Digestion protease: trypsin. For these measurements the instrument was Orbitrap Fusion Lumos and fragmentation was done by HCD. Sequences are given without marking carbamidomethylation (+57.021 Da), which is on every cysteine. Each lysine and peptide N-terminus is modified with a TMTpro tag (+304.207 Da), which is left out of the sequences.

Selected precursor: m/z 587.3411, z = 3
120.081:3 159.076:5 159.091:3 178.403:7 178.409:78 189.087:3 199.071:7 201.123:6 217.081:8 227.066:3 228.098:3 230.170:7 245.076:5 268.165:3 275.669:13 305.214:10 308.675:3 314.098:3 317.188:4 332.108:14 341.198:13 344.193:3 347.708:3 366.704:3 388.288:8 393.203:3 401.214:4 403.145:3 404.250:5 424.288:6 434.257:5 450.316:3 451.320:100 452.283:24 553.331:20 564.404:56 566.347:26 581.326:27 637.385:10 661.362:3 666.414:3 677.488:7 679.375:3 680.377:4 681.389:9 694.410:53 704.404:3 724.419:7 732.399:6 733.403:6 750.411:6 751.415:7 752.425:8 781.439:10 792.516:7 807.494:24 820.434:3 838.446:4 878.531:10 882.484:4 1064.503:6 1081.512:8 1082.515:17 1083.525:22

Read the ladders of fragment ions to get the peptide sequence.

The 3+ precursor at m/z 587.3411 corresponds to a neutral mass of 1759.001 Da.

Starting from water plus a proton (19.018), the y series reads from the C-terminus:
y1 451.320: +432.302 = K(+304.21)
y2 566.347: +115.027 = D
y3 637.385: +71.038 = A
y4 724.419: +87.034 = S
y5 781.439: +57.020 = G
y6 882.484: +101.045 = T
Whole peptide (MH+) minus the last y ion: 877.52 = a gap, not read here

b ladder from the N-terminus, baseline proton = 1.007:
b1 434.257: +433.250 = E with the terminal +304.21
b2 581.326: +147.069 = F
b3 694.410: +113.084 = L/I
b4 807.494: +113.084 = L/I
b5 878.531: +71.037 = A

EFILATGSADK is the matched peptide, and its calculated mass is 1759.001 Da. The ladders do not distinguish L from I.

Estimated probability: 99%
Fragment assignments:
451.32  y1 +K
566.35  y2 +D
637.39  y3 +A
724.42  y4 +S
781.44  y5 +G
882.48  y6 +T
434.26  b1 +E
581.33  b2 +F
694.41  b3 +I
807.49  b4 +L
878.53  b5 +A
553.33  a2
666.41  a3
159.08  int(TG)
120.08  immonium F
305.21  whole tag